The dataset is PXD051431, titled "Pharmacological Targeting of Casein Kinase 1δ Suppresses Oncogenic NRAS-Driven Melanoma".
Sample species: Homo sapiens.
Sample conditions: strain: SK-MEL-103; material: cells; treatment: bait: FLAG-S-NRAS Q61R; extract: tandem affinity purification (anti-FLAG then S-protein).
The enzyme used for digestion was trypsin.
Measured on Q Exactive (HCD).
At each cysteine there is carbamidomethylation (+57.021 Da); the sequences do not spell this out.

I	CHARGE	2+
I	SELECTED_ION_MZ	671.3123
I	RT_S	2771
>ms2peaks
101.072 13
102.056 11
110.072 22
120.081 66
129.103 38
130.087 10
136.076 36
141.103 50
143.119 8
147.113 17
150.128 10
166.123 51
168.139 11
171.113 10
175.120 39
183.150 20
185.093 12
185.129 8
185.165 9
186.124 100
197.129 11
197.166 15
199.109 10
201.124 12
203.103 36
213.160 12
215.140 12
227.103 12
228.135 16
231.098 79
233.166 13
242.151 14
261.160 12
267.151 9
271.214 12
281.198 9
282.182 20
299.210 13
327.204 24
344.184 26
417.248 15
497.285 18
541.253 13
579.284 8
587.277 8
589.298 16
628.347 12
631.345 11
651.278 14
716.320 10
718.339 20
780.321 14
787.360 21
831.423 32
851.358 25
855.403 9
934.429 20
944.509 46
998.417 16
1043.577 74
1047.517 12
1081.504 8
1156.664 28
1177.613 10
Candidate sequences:
* TELFAEAEEM(+15.99)R (90%)
Modifications: oxidation on M10
Share of listed intensity explained: 29%
Protein: Myosin-10 (MYH10, P35580)
Location: 900-910
Measured neutral mass: 1340.610 Da
Peptide ends: one end was not made by the enzyme
Stretches of unproven order: T1-E2, A7-M10
Assigned peaks: imm(E) 102.056, imm(F) 120.081, y(1) 175.120, a(2) 203.103, b(2) 231.098, b(3) 344.184, y(5)-CH4SO 587.277, y(5) 651.278, y(6)-CH4SO 716.320, y(6) 780.321, y(7)-CH4SO 787.360, y(7) 851.358, y(8)-CH4SO 934.429, y(8) 998.417, y(9)-CH4SO 1047.517